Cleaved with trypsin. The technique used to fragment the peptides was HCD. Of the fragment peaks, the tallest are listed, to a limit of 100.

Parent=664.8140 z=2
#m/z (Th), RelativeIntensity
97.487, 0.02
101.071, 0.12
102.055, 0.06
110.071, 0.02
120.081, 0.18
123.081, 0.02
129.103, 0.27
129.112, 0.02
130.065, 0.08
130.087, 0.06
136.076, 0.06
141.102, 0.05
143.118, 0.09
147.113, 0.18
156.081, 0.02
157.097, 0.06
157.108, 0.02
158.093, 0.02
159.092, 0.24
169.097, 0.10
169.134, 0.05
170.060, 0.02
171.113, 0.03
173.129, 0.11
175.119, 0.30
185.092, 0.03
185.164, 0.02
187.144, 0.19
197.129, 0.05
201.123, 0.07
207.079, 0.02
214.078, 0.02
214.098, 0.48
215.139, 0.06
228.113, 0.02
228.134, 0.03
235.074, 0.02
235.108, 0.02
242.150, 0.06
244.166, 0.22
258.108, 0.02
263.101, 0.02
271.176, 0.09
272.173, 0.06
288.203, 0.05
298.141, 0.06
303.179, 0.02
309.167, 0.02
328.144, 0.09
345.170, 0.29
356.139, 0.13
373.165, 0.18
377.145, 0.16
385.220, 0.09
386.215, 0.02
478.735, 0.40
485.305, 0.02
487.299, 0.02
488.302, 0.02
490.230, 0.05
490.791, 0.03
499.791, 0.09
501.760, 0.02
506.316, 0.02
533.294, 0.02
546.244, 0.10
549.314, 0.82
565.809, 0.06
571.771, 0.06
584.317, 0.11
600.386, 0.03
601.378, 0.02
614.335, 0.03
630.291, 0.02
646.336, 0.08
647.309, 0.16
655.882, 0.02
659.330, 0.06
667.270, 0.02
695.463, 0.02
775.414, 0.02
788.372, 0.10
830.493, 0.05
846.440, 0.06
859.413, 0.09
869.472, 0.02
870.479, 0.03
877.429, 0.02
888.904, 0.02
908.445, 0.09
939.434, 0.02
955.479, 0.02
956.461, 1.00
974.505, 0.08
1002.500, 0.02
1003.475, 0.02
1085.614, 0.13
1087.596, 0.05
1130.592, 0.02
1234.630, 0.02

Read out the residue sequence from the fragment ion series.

The precursor at m/z 664.8140 with charge 2+ has a neutral mass of 1327.613 Da.

The y-ion series, read from the C-terminus, with a start of 19.018 (water plus a proton):
y1 175.119: +156.101 = R
y2 272.173: +97.054 = P
y3 386.215: +114.042 = N
y4 546.244: +160.029 = C(+57.02)
y5 659.330: +113.086 = L/I
y6 788.372: +129.042 = E
y7 859.413: +71.041 = A
y8 956.461: +97.048 = P
Delta (MH+ - last y): 372.16 = possibly W + W

Sequence with mass gaps: <gap 372.16>PAELC[Carbamidomethyl]NPR. Leu and Ile weigh the same, so both are written L.

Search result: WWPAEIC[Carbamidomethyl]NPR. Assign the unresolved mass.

The gap of 372.16 is WW, calculated 372.159.
Its calculated mass is 1327.613 Da, and the precursor gives 1327.613.

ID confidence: 0.99
Fragment matches: [(102.06, "imm. E"), (129.11, "imm. R"), (157.11, "y1-H2O+"), (158.09, "y1-NH3+"), (159.09, "imm. W"), (175.12, "y1+"), (272.17, "y2+"), (298.14, "int(PAE)"), (345.17, "a2+"), (373.17, "b2+"), (386.22, "y3+"), (478.74, "y8++"), (546.24, "y4+"), (571.77, "y9++"), (659.33, "y5+"), (788.37, "y6+"), (859.41, "y7+"), (939.43, "y8-NH3+"), (956.46, "y8+")]